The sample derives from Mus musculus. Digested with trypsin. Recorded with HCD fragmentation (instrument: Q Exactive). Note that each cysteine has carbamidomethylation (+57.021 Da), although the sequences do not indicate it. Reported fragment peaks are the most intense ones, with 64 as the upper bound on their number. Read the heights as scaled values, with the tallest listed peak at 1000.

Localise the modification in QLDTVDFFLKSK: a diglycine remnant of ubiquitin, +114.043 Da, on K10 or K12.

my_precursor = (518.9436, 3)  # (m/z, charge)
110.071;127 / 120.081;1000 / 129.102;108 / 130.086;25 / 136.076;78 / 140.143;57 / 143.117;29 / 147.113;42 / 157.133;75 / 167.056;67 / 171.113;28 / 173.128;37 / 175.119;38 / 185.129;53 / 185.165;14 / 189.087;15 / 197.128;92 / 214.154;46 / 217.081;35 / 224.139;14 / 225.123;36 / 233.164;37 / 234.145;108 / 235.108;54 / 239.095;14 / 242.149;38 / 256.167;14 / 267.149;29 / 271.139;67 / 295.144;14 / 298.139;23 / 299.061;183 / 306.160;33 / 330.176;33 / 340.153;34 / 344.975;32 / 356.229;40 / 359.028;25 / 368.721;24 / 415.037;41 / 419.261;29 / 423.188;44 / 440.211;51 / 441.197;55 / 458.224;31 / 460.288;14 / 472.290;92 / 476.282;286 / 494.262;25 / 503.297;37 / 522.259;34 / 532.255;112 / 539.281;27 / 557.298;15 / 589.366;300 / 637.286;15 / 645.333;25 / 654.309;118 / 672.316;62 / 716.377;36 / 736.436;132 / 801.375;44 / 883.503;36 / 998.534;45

Supporting ion data: y1 at 147.113 and y2 at 234.145. Fit: K10, not K12. QLDTVDFFLK[GG]SK, modified at K10.

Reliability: 99%
Assignments: imm F (120.081), y1-H2O (129.102), y1-NH3 (130.086), y1 (147.113), int(DT-CO) (189.087), a2 (214.154), int(DT) (217.081), b2-H2O (224.139), b2-NH3 (225.123), y2 (234.145), b2 (242.149), int(FF-CO) (267.149), int(FF) (295.144), int(K[GG]S) (330.176), b3-NH3 (340.153), int(LK[GG]) (356.229), y5++ (368.721), b4-H2O (440.211), b4-NH3 (441.197), b4 (458.224), y3 (476.282), int(FLK[GG]) (503.297), b5-H2O (539.281), b5 (557.298), y4 (589.366), b6-H2O (654.309), b6 (672.316), y5 (736.436), b7-H2O (801.375), y6 (883.503), y7 (998.534)